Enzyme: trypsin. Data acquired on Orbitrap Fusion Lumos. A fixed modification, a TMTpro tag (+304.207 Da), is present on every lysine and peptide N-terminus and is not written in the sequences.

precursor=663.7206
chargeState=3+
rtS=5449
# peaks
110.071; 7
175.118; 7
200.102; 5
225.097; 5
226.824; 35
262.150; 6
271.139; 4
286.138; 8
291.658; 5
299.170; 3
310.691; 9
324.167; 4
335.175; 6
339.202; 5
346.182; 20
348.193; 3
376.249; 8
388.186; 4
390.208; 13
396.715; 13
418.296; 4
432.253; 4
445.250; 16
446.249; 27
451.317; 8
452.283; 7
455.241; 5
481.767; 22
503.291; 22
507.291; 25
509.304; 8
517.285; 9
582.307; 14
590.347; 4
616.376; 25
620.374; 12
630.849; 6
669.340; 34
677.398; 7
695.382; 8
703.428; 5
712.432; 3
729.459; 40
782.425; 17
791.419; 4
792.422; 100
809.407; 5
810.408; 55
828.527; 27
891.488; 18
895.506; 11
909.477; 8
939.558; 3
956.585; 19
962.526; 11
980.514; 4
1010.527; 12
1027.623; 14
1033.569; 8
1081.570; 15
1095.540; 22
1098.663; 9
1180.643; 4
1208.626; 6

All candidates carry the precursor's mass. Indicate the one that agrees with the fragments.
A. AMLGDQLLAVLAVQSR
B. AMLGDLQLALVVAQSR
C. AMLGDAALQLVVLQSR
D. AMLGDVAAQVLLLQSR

Best fit: D
Totals of matched b and y ions: 10 for A, 10 for B, 9 for C and 18 for D.

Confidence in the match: 99%
Peaks accounted for: y1 175.118, int AQ 200.102, y2 262.150, int AAQ 271.139, int LGD 286.138, int AQV 299.170, b1 376.249, y3 390.208, y4 503.291, b2 507.291, y5 616.376, b3 620.374, b4 677.398, y6-NH3 712.432, y6 729.459, b5 792.422, y7 828.527, b6 891.488, y8-NH3 939.558, y8 956.585, b7 962.526, y9 1027.623, b8 1033.569, y10 1098.663
Likely also present: FGWDVADLLSHVGGGR (3+, m/z 664.02): y4 346.182, y5 445.250, b2 509.304, y6 582.307, y7 669.340, b3 695.382, y8 782.425, b4 810.408, y9 895.506, b5 909.477, b6 980.514, y11 1081.570, b7 1095.540, y12 1180.643, b8 1208.626